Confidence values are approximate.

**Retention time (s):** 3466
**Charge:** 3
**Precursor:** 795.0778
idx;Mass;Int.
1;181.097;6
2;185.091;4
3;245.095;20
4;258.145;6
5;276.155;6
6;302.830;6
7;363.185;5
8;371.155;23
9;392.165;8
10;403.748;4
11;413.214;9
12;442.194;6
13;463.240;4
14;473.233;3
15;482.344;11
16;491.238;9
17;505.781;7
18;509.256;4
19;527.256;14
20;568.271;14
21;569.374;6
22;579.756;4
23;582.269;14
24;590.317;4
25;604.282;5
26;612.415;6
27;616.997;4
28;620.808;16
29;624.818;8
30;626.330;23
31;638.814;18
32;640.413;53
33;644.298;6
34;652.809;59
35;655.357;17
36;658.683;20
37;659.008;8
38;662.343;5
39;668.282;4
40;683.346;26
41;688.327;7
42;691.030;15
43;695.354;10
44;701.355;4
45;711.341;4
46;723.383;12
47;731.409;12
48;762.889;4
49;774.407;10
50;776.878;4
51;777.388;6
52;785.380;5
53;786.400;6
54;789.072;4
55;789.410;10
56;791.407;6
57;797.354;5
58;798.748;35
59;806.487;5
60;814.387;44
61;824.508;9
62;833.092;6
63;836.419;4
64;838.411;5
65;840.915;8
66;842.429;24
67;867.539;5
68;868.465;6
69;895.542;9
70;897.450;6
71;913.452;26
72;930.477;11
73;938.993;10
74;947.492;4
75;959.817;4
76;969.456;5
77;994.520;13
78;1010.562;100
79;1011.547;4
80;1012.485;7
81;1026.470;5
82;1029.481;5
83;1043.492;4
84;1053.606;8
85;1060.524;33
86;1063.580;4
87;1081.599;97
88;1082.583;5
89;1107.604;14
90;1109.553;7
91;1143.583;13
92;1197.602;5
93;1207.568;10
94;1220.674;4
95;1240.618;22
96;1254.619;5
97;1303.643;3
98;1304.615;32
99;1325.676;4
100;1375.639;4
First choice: SQITRDHMGHLLYQLVQSEK
Match confidence: fairly confident
PTMs: none
Formula: C103H167N31O32S
Theoretical neutral mass: 2382.2114 Da
Matched intensity: 16%
Bonds covered: 14 of 19
Species: Mus musculus
Observed mass: 2382.212 Da
Residues the ladder does not order: S1-Q2, I3-D6, E19-K20
Peak labels: 258.145 [y2-H2O], 276.155 [y2], 363.185 [y3], 473.233 [y4-H2O], 491.238 [y4], 582.269 [b10++], 590.317 [y5], 638.814 [b11++], 683.346 [b6-H2O], 695.354 [b12++], 701.355 [b6], 723.383 [y18+++], 776.878 [b13++], 789.072 [prec-H2O+++], 789.410 [prec-NH3+++], 838.411 [b7], 840.915 [b14++], 897.450 [b15++], 969.456 [b8], 994.520 [y8], 1026.470 [b9], 1107.604 [y9], 1220.674 [y10]
Further peaks fit a co-eluting peptide: VLMGRVPDRGGRPNEIEPPPPEMPPWQK (4+, m/z 795.66): 655.357 [y5], 868.465 [b8], 1012.485 [y8], 1303.643 [y11]

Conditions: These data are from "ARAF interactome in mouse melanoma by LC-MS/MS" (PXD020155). Derived from Mus musculus. Conditions of this sample: strain: NRAS-mutated mouse melanoma cells; material: cultured melanoma cells; medium: HAM F-12 with 10% fetal bovine serum; extract: anti-ARAF immunoprecipitation, on-bead tryptic digest. Proteins were cut into peptides with trypsin. Fragmentation was carried out by HCD, with Q Exactive HF-X as the instrument.